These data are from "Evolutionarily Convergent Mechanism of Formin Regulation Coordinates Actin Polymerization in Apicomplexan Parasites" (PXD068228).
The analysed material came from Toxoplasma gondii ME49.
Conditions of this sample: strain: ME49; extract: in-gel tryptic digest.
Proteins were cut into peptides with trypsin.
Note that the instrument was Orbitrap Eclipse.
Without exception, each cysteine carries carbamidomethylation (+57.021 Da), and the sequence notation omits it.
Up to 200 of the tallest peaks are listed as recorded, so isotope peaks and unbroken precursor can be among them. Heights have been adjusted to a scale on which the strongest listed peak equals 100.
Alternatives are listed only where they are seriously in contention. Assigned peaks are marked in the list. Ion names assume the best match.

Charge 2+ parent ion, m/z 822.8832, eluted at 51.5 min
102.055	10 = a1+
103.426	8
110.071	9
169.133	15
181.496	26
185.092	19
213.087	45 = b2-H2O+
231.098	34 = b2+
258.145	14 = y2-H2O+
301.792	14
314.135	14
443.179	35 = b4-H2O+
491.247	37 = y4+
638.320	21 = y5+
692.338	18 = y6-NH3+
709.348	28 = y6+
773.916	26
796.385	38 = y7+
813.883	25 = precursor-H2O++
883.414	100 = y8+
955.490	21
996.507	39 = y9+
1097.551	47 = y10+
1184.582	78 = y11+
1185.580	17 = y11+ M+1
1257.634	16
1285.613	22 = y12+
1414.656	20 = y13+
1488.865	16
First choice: ETETSTLSSAFSQEK (high)
Molecular formula: C68H109N17O30
Mass error: -0.5 ppm
Explained intensity: 77%
Species: Toxoplasma gondii